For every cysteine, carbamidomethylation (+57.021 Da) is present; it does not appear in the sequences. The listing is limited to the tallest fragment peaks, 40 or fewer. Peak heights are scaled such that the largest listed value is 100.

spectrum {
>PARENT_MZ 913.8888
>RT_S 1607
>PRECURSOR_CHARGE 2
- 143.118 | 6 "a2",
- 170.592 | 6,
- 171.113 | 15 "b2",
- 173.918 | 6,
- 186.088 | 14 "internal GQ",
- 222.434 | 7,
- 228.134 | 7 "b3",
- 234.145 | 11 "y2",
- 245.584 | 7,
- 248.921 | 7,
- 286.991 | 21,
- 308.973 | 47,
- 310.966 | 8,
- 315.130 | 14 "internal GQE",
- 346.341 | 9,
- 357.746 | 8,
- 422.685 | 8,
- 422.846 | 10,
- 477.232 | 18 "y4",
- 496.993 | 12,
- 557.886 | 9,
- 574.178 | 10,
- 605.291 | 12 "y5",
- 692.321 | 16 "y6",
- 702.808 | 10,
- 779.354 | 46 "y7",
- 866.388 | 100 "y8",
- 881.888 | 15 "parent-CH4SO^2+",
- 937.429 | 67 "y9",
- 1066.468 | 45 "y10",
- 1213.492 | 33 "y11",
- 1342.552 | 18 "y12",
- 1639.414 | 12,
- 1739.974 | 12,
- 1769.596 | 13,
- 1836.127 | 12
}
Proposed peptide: GIGQEEM(ox)EASSSQDQSK (prob. 99%)
Mods: oxidation on M7 | Calculated monoisotopic mass: 1825.7636 Da | Mass error: -0.3 ppm | Share of listed intensity explained: 65% | Backbone bonds with an ion: 12 of 16

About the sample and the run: Biological source: Homo sapiens. These are HCD spectra.